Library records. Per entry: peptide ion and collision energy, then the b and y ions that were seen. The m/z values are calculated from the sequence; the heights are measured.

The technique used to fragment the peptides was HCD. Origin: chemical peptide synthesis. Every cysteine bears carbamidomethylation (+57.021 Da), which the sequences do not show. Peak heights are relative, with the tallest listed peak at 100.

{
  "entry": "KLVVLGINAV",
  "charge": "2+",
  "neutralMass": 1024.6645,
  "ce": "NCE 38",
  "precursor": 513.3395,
  "ms2": [[118.086, 62, "y1"], [189.123, 44, "y2"], [242.186, 15, "b2"], [303.166, 8, "y3"], [341.255, 34, "b3"], [440.323, 34, "b4"], [553.407, 30, "b5"], [610.429, 100, "b6"], [723.513, 63, "b7"], [837.556, 39, "b8"], [908.593, 11, "b9"]]
}

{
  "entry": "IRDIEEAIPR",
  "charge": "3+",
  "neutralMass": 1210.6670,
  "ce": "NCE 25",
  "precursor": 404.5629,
  "ms2": [[136.589, 5, "y2^2"], [175.119, 11, "y1"], [193.113, 2, "b3^2"], [193.132, 2, "y3^2"], [270.192, 2, "b2"], [272.172, 100, "y2"], [314.177, 8, "b5^2"], [378.698, 7, "b6^2"], [385.219, 12, "b3"], [385.256, 26, "y3"], [414.217, 4, "b7^2"], [456.293, 53, "y4"], [498.303, 43, "b4"], [549.799, 2, "y9^2"], [585.336, 43, "y5"], [627.346, 41, "b5"], [714.378, 4, "y6"], [756.389, 27, "b6"], [827.426, 34, "b7"]]
}

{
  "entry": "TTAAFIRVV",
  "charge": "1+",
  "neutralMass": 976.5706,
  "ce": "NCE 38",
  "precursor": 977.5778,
  "ms2": [[203.103, 23, "b2"], [217.155, 15, "y2"], [274.140, 68, "b3"], [345.177, 100, "b4"], [486.340, 13, "y4"], [492.245, 25, "b5"], [633.408, 14, "y5"], [761.430, 47, "b7"]]
}

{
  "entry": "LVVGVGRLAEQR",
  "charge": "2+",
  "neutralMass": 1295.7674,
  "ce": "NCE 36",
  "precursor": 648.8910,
  "ms2": [[175.119, 57, "y1"], [213.160, 62, "b2"], [303.178, 100, "y2"], [312.228, 4, "b3"], [369.250, 17, "b4"], [386.725, 1, "y6^2"], [415.236, 2, "y7^2"], [432.220, 5, "y3"], [464.770, 1, "y8^2"], [493.281, 6, "y9^2"], [503.257, 9, "y4"], [542.815, 18, "y10^2"], [592.349, 7, "y11^2"], [616.341, 24, "y5"], [681.441, 8, "b7"], [794.525, 2, "b8"], [829.464, 6, "y7"], [865.562, 6, "b9"], [928.532, 6, "y8"], [985.554, 7, "y9"], [994.604, 73, "b10"], [1084.622, 5, "y10"], [1122.663, 19, "b11"]]
}